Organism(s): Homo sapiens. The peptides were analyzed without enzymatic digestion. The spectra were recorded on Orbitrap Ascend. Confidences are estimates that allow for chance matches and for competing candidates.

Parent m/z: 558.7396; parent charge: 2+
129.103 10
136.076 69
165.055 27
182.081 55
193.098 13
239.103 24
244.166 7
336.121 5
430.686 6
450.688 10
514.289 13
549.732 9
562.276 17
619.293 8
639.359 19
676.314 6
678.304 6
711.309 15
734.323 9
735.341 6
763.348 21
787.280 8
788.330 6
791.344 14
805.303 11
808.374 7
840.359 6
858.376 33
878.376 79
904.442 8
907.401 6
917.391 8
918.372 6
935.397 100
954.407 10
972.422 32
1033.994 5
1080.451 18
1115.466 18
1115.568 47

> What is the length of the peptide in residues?
It has 11 residues.

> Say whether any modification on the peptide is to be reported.
No.

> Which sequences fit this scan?
1. GSNFRGGSDGY	99%

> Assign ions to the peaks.
imm Y (136.076), y1 (182.081), y2 (239.103), y3-H2O (336.121), b9-H2O^2 (430.686), p-H2O^2 (549.732), b5 (562.276), b6 (619.293), b7 (676.314), y7 (711.309), b8 (763.348), y8-H2O (840.359), y8 (858.376), b9 (878.376), a10 (907.401), b10-H2O (917.391), b10-NH3 (918.372), b10 (935.397), y9-H2O (954.407), y9 (972.422)

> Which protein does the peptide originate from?
Heterogeneous nuclear ribonucleoproteins A2/B1 (HNRNPA2B1, P22626), residues 224 to 234.

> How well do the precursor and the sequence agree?
The calculated m/z comes out at 558.7389, for an error of +1.3 ppm.

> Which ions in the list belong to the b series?
b5, b6, b7, b8, b9 and b10.